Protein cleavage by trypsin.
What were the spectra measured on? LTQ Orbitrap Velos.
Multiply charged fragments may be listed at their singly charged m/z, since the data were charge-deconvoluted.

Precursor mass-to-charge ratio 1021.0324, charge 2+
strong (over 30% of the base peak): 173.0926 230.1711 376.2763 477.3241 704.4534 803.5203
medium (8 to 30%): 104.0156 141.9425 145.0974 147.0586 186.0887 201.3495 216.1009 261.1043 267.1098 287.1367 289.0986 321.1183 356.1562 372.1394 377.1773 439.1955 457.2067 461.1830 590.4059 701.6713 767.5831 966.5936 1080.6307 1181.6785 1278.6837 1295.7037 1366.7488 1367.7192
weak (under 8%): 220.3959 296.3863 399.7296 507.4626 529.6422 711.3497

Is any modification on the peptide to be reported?
Modified: yes (propionamide on C4 and a TMT 6/10/11-plex tag on K16).

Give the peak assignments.
376.2763: y1+ | 477.3241: y2+ | 590.4059: y3+ | 704.4534: y4+ | 803.5203: y5+ | 966.5936: y6+ | 1080.6307: y7+ | 1181.6785: y8+ | 1295.7037: y9+ | 1366.7488: y10+ | 173.0926: b2+ | 287.1367: b3+ | 461.1830: b4+ | 1278.6837: y9-NH3+ | 145.0974: a2+ | 186.0887: internal AN | 261.1043: internal NC(pam)-CO | 289.0986: internal NC(pam) | 230.1711: whole tag

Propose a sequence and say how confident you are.
TANC(pam)TLANTNYVNITK(tmt), probability 0.99

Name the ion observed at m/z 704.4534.
m/z 704.4534 = y4+; the last 4 residues (NITK), charge 1+.

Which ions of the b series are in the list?
b2, b3 and b4.